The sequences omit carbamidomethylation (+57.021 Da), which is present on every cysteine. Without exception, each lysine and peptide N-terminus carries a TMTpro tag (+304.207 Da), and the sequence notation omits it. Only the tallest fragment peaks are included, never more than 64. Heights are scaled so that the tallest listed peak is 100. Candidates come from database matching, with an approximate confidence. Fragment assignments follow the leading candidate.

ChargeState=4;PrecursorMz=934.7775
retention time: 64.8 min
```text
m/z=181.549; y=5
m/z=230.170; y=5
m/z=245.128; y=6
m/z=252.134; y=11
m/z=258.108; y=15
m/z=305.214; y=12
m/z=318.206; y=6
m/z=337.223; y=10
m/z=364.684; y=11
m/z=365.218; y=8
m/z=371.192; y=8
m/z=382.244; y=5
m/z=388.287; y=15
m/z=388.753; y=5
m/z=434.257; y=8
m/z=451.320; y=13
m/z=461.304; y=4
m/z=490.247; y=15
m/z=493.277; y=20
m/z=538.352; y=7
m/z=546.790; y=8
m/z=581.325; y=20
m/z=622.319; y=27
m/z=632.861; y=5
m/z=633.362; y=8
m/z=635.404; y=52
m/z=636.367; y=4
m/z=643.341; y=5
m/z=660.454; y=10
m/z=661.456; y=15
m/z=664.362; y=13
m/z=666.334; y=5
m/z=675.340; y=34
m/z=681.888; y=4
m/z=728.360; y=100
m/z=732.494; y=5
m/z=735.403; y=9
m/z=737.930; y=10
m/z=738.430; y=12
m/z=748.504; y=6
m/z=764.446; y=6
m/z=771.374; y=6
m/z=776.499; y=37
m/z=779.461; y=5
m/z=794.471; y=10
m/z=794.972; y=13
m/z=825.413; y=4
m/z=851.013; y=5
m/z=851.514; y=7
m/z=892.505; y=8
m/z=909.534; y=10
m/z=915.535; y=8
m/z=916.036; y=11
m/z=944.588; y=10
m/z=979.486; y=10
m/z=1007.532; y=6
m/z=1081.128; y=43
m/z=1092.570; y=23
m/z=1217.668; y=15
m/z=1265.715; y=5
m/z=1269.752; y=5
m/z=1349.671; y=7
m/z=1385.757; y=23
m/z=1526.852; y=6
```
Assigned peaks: 451.320 [y1]; 538.352 [y2]; 635.404 [y3]; 318.206 [y3++]; 764.446 [y4]; 892.505 [y5]; 1007.532 [y6]; 1217.668 [y8]; 1385.757 [y10]; 909.534 [y11++]; 1081.128 [y14++]; 434.257 [b1]; 581.325 [b2]; 728.360 [b3]; 825.413 [b4]; 979.486 [b6]; 1092.570 [b7]; 1349.671 [b9]; 664.362 [b3-CH4SO]; 245.128 [int(PF)]; 252.134 [int(PPG)]; 258.108 [int(QE)]; 365.218 [int(PPGL)]; 371.192 [int(LQE)]; 493.277 [int(PPGLQ)]; 622.319 [int(PPGLQE)]; 776.499 [int(PFVK)]; 944.588 [int(PFVKPA)]; 305.214 [cleaved tag]
Peptide: EFM(+15.99)PPGLQELIPFVKPAPIDQEPSK
Assignment confidence: 99%
Modifications: oxidation on M3; Calculated mass: 3735.0779 Da; Error: +0.8 ppm; Protein match: Serine--tRNA ligase, cytoplasmic (Sars1, P26638); Residues: 458-482; Neutral mass: 3735.081 Da; Order not shown by the fragments: P5-G6, Q8-E9, P12-V14, P16-A17, P18-I19

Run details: The biological material was derived from Mus musculus. Sample conditions: material: cerebellum; tmt mix: wild type and Fmr1 knockout. Digestion was done with trypsin. Instrument: Orbitrap Eclipse (fragmentation by HCD).